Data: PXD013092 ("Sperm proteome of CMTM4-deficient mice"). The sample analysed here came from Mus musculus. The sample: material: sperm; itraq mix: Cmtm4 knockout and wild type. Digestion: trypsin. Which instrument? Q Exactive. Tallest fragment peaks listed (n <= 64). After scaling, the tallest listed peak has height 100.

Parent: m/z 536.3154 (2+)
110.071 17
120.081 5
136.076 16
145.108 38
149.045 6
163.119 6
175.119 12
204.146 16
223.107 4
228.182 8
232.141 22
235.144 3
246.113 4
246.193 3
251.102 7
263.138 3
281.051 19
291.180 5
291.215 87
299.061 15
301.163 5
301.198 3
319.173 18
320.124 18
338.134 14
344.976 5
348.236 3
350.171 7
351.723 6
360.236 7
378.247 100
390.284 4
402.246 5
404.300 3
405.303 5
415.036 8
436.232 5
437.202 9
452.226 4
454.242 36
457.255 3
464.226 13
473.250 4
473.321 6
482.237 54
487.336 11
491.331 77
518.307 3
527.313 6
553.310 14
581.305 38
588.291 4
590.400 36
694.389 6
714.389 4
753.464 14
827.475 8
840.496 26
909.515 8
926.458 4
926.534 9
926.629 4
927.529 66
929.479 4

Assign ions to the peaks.
291.215 -> y1, 378.247 -> y2, 491.331 -> y3, 590.400 -> y4, 753.464 -> y5, 840.496 -> y6, 232.141 -> b1, 319.173 -> b2, 482.237 -> b3, 581.305 -> b4, 694.389 -> b5, 360.236 -> y2-H2O, 473.321 -> y3-H2O, 301.163 -> b2-H2O, 464.226 -> b3-H2O, 204.146 -> a1, 291.180 -> a2, 454.242 -> a3, 553.310 -> a4, 527.313 -> p-H2O^2+, 223.107 -> SY-CO internal, 235.144 -> YV-CO internal, 251.102 -> SY internal, 263.138 -> YV internal, 350.171 -> SYV internal, 136.076 -> immonium Y, 145.108 -> whole tag

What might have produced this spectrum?
- [+144.1021]-SSYVLSK[+144.1021]: 99%

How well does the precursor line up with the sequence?
Theoretical m/z 536.3180; mass error -4.9 ppm.

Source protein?
Glycerol-3-phosphate dehydrogenase, mitochondrial (Gpd2, Q64521), residues 191 to 197.